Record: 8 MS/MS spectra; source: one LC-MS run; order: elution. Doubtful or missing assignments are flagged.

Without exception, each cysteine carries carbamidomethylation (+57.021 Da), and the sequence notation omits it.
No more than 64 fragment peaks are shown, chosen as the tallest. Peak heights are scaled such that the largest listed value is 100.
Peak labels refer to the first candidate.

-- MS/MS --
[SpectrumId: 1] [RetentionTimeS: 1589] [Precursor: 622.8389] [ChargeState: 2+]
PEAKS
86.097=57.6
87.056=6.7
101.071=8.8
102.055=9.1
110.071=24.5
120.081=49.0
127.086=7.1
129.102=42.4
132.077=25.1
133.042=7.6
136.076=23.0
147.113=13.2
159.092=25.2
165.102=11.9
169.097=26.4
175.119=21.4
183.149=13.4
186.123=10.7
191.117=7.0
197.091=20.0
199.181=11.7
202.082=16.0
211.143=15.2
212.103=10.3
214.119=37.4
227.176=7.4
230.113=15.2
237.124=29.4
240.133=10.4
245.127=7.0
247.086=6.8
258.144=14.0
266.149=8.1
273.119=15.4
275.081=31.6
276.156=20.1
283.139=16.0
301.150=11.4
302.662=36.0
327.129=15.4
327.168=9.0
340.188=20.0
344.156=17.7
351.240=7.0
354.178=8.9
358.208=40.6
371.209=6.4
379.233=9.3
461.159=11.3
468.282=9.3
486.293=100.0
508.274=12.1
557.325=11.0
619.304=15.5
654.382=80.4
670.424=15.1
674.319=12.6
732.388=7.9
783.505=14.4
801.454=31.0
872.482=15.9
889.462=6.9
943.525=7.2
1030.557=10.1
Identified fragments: 175.12 y1; 732.39 y6; 230.11 b2; 301.15 b3; 212.10 b2-H2O; 283.14 b3-H2O; 86.10 Imm-L/I; 101.07 Imm-Q; 102.06 Imm-E
ID: TQAVLGEQSRR - 65% / something else - 35%

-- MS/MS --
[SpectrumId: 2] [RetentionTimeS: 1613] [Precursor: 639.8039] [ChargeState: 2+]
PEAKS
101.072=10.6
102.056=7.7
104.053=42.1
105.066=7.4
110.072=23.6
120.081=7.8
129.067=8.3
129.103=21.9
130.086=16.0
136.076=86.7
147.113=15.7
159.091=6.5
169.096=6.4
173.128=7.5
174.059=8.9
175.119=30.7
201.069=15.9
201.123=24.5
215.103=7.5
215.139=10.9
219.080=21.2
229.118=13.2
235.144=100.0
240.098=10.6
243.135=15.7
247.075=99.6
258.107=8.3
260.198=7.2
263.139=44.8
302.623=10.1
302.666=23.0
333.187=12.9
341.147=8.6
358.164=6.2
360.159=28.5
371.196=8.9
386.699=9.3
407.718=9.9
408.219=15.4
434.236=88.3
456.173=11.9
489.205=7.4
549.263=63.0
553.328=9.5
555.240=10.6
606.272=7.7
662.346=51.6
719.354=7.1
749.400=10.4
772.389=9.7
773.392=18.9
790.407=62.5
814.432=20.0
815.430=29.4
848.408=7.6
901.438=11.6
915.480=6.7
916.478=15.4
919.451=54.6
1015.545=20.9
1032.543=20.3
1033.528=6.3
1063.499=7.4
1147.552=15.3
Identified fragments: 175.12 y1; 333.19 y3; 434.24 y4; 549.26 y5; 662.35 y6; 790.41 y7; 919.45 y8; 1032.54 y9; 1147.55 y10; 247.08 b2; 360.16 b3; 489.21 b4; 772.39 y7-H2O; 386.70 y7-H2O++; 901.44 y8-H2O; 219.08 a2; 201.12 internal DL-CO; 215.14 internal LE-CO; 229.12 internal DL; 240.10 internal EQ-H2O; 243.14 internal LE; 258.11 internal EQ; 358.16 internal DLE; 371.20 internal LEQ; 101.07 Imm-Q; 102.06 Imm-E; 104.05 Imm-M
ID: MDLEQIDTGTR - 99%
Calculated monoisotopic mass: 1277.5922 Da; Protein match: Activator of 90 kDa heat shock protein ATPase (EmuJ_000241900, A0A087W232)

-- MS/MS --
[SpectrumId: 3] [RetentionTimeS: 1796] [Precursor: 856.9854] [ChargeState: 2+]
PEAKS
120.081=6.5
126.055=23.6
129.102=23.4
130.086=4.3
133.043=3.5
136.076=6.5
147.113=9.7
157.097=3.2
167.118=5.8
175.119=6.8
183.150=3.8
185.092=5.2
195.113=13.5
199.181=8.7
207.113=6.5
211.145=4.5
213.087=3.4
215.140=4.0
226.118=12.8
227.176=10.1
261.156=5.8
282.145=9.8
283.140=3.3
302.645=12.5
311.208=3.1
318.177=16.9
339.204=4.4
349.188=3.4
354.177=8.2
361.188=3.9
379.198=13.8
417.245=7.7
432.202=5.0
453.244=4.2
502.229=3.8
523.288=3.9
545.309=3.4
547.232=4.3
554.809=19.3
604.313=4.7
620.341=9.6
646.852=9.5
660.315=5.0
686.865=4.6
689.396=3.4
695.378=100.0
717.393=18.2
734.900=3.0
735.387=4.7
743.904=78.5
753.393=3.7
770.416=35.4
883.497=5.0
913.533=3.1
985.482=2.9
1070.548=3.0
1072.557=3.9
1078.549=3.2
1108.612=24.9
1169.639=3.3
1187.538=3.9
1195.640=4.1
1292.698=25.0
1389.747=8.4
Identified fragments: 147.11 y1; 261.16 y2; 318.18 y3; 417.25 y4; 545.31 y5; 770.42 y7; 883.50 y8; 1108.61 y11; 554.81 y11++; 1195.64 y12; 1292.70 y13; 646.85 y13++; 1389.75 y14; 695.38 y14++; 743.90 y15++; 227.18 b2; 129.10 y1-H2O; 130.09 y1-NH3; 753.39 y7-NH3; 686.87 y14-NH3++; 734.90 y15-H2O++; 735.39 y15-NH3++; 199.18 a2; 157.10 internal VG; 167.12 internal PP-CO; 183.15 internal LP-CO; 185.09 internal PS; 195.11 internal PP; 211.15 internal LP; 226.12 internal PQ; 282.15 internal PPS; 339.20 internal LPQ; 354.18 internal PQQ; 379.20 internal PPPS; 453.24 internal PQQV; 523.29 internal PSPGAL
ID: LLPPPSPGALPQQVGNK - 99%
Calculated monoisotopic mass: 1711.9621 Da; Protein match: Calcium-transporting ATPase (EmuJ_001191500, A0A068XUQ1)

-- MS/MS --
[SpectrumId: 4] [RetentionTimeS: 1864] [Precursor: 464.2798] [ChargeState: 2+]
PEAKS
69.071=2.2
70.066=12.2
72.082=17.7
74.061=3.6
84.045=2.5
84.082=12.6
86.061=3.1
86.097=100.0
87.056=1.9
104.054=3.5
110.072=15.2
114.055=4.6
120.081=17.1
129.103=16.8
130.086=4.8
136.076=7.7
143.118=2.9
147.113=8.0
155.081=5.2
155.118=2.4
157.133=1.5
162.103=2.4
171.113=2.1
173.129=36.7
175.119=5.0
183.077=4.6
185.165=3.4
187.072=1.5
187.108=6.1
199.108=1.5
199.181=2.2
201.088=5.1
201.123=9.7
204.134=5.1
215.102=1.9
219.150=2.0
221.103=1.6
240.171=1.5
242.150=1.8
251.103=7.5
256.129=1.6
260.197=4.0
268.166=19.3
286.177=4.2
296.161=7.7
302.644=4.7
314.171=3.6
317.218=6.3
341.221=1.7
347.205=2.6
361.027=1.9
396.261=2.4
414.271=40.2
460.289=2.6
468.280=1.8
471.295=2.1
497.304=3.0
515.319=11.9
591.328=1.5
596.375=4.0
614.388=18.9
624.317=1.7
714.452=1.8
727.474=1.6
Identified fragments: 147.11 y1; 260.20 y2; 317.22 y3; 414.27 y4; 515.32 y5; 614.39 y6; 727.47 y7; 114.06 b1; 201.09 b2; 314.17 b3; 129.10 y1-H2O; 130.09 y1-NH3; 396.26 y4-H2O; 497.30 y5-H2O; 596.38 y6-H2O; 183.08 b2-H2O; 296.16 b3-H2O; 86.06 a1; 286.18 a3; 143.12 internal GL-CO; 155.08 internal PG; 171.11 internal GL; 173.13 internal SI-CO; 199.11 internal TP; 201.12 internal SI; 256.13 internal TPG; 268.17 internal PGL; 70.07 Imm-P; 72.08 Imm-V; 74.06 Imm-T; 84.08 Imm-K-NH3; 86.10 Imm-L/I
ID: [Acetyl]-ASIVTPGLK - 99%
Calculated monoisotopic mass: 926.5437 Da; Protein match: WD40 repeat and fyve domain containing protein (EmuJ_000727500, A0A068Y5A3)

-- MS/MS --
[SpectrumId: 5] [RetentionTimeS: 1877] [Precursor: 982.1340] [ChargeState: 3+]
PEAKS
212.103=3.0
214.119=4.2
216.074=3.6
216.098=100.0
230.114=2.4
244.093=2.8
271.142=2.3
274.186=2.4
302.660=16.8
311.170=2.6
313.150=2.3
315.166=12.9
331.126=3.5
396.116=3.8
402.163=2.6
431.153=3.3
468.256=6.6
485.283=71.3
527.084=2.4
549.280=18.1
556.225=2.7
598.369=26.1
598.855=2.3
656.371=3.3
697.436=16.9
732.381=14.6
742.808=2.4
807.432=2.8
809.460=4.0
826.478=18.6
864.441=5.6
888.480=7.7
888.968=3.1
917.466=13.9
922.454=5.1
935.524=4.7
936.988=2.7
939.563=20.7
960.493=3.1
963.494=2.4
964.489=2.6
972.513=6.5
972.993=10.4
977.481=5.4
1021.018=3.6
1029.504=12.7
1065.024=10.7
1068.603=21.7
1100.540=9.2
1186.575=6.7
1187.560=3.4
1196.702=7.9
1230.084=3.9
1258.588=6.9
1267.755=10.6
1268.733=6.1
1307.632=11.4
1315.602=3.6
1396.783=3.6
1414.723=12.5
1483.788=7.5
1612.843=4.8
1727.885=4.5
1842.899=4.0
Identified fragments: 274.19 y2; 485.28 y4; 598.37 y5; 697.44 y6; 826.48 y7; 939.56 y8; 1068.60 y9; 1196.70 y10; 598.86 y10++; 1267.76 y11; 1396.78 y12; 1612.84 y14; 1727.89 y15; 864.44 y15++; 1842.90 y16; 1029.50 y18++; 1065.02 y19++; 1100.54 y20++; 1186.58 y22++; 1230.08 y23++; 1258.59 y24++; 1315.60 y25++; 216.10 b2; 315.17 b3; 468.26 y4-NH3; 809.46 y7-NH3; 977.48 y17-NH3++; 212.10 internal PN; 214.12 internal VN; 230.11 internal AAS; 244.09 internal QD; 271.14 internal VNG; 311.17 internal PNV; 331.13 internal SQD; 402.16 internal ASQD
ID: SQVNGSGDAASQDDESEAKELEVIPNVR - 99%
Calculated monoisotopic mass: 2943.3694 Da

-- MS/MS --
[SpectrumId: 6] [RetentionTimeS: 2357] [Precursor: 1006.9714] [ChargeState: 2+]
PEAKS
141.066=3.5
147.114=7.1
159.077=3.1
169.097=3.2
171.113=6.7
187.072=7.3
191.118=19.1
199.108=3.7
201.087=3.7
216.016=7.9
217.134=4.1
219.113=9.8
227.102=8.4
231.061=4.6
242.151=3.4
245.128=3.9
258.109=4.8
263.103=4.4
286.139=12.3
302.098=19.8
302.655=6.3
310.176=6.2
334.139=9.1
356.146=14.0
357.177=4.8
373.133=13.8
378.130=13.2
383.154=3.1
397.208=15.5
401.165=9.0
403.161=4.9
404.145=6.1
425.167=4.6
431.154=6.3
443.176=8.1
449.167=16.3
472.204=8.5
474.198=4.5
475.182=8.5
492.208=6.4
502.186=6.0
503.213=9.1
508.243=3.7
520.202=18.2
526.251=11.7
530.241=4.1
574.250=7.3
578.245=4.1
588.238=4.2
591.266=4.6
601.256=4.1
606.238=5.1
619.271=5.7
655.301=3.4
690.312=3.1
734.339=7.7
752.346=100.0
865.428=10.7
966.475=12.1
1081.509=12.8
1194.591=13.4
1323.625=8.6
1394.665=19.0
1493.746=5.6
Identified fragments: 147.11 y1; 310.18 y2; 397.21 y3; 526.25 y4; 655.30 y5; 752.35 y6; 865.43 y7; 966.48 y8; 1081.51 y9; 1194.59 y10; 1323.63 y11; 1394.67 y12; 1493.75 y13; 219.11 b2; 334.14 b3; 449.17 b4; 520.20 b5; 619.27 b6; 690.31 b7; 508.24 y4-H2O; 734.34 y6-H2O; 431.15 b4-H2O; 502.19 b5-H2O; 601.26 b6-H2O; 191.12 a2; 492.21 a5; 159.08 internal DA-CO; 171.11 internal AV; 187.07 internal DA; 199.11 internal PE-CO; 201.09 internal AE; 227.10 internal PE; 231.06 internal DD; 242.15 internal AVA; 263.10 internal FD; 286.14 internal DAV; 302.10 internal DDA; 356.15 internal PEE; 357.18 internal DAVA; 378.13 internal FDD; 401.17 internal DDAV; 443.18 internal PEES; 606.24 internal PEESY
ID: AFDDAVAELDTLPEESYK - 99%
Calculated monoisotopic mass: 2011.9262 Da; Protein match: 14-3-3 protein (EmuJ_001192500, A0A068Y0R4)

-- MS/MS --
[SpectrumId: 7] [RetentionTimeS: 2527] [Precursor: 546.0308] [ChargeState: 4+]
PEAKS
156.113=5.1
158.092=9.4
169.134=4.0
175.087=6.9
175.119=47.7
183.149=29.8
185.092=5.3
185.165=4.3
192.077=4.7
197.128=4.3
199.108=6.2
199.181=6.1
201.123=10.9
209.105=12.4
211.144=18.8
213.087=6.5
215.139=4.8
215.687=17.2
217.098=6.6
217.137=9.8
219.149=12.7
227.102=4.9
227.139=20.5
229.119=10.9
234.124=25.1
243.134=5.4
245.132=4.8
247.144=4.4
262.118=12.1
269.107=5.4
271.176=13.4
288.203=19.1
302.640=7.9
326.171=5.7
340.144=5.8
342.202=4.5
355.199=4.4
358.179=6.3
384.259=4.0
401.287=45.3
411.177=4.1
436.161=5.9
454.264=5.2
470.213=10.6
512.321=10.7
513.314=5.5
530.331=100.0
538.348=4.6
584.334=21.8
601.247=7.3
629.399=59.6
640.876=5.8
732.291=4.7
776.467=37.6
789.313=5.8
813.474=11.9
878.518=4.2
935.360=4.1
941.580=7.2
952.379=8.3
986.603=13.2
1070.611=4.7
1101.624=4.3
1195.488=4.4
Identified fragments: 175.12 y1; 288.20 y2; 401.29 y3; 530.33 y4; 629.40 y5; 776.47 y6; 986.60 y8; 1101.62 y9; 262.12 b2; 470.21 b4; 601.25 b5; 732.29 b6; 789.31 b7; 952.38 b8; 1195.49 b10; 158.09 y1-NH3; 271.18 y2-NH3; 384.26 y3-NH3; 512.32 y4-H2O; 935.36 b8-NH3; 234.12 a2; 183.15 internal PL-CO; 185.09 internal DP-CO; 201.12 internal VE-CO; 209.11 internal AH; 211.14 internal PL; 213.09 internal DP; 215.14 internal EL-CO; 219.15 internal FV-CO; 229.12 internal VE; 243.13 internal EL; 247.14 internal FV; 269.11 internal HM; 326.17 internal DPL; 340.14 internal AHM; 342.20 internal VEL; 454.26 internal KDPL
ID: NFAHMMGYKDPLFVELLR - 99%
Calculated monoisotopic mass: 2180.0911 Da; Protein match: Citrate synthase (EmuJ_001028500, A0A068YK77)

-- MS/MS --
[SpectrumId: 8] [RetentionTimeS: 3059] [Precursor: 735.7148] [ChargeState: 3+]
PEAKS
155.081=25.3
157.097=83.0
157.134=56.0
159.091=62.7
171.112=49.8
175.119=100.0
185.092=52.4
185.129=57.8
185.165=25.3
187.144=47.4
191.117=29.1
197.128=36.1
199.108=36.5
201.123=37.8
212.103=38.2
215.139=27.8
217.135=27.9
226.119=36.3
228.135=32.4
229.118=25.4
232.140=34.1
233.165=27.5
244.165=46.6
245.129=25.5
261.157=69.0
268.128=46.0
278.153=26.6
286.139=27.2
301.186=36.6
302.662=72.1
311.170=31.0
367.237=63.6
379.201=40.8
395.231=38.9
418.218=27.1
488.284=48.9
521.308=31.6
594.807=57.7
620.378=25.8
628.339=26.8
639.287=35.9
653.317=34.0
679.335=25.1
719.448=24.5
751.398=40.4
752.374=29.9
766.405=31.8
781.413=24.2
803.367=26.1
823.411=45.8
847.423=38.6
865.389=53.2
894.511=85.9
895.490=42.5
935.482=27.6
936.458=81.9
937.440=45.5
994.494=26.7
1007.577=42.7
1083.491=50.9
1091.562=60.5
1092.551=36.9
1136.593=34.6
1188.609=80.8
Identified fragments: 278.15 y2; 379.20 y3; 639.29 y5; 752.37 y6; 823.41 y7; 1136.59 y10; 847.42 y15++; 185.09 b2; 286.14 b3; 679.34 y12-NH3++; 268.13 b3-H2O; 157.10 a2
ID: SPTLLDGFHTSLLALMETMK - 90%
Calculated monoisotopic mass: 2204.1221 Da; Protein match: Myosin XV (EmuJ_001038000, A0A068YKH5)

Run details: Taxonomy: Echinococcus multilocularis. Enzymatic digestion was performed using trypsin. Method used for fragmentation: HCD.